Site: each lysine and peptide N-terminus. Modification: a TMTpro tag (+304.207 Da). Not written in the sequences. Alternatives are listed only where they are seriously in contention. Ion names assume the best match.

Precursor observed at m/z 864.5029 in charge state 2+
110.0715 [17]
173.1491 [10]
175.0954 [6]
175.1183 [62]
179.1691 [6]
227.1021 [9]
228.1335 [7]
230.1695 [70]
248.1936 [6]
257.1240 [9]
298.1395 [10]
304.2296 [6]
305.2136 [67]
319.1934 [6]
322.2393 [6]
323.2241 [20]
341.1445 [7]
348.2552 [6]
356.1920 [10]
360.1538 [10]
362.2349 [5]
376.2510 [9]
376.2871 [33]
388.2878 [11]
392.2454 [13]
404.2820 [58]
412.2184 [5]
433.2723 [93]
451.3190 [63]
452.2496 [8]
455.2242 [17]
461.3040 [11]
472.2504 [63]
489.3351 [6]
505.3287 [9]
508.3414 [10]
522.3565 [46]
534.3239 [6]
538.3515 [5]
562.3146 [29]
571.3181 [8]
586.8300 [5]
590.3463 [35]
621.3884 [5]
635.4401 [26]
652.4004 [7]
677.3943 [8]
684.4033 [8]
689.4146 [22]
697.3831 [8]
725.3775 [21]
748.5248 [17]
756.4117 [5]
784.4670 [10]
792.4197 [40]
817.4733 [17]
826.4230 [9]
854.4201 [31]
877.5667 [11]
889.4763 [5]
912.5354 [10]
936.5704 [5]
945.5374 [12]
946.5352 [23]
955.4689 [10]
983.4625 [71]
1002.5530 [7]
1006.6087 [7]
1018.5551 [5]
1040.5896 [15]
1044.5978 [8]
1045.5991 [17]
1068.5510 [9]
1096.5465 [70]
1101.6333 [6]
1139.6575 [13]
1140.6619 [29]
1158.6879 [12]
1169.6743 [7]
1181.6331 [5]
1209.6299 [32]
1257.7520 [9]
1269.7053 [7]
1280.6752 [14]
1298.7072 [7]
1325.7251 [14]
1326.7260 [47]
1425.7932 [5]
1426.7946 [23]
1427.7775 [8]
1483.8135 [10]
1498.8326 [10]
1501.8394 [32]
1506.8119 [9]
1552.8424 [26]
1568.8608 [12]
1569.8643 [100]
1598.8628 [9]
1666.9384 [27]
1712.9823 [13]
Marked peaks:
ion	m/z
y1	175.1183
y4	472.2504
y5	571.3181
y6	684.4033
b1	404.2820
b2	461.3040
b3	590.3463
b4	689.4146
b5	817.4733
b6	945.5374
b7	1044.5978
y4-17	455.2242
b8-17	1140.6619
a1	376.2871
int PAE	298.1395
int VQQ	356.1920
intact tag	305.2136
Rank 1: VGEVQQVLVPAER
Posterior probability: 0.99
Close rivals: n/a
Mods: only the fixed ones
Molecular formula: C70[13C]7H131N19[15N]2O23
Error: +0.6 ppm
Matched intensity: 25%
Cleavages seen: 10 of 12
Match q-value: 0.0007
Protein match: Laminin subunit beta-3 (Lamb3, Q61087)
Measured neutral mass: 1726.991 Da
Stretches of unproven order: P10-E12

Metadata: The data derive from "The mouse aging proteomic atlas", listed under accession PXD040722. Biological source: Mus musculus. Conditions of this sample: strain: C57BL/6J; genotype: wild type; mixed in run: ages 6, 15, 24 and 30 months. The sample was digested using trypsin. Data were collected on Orbitrap Fusion Lumos.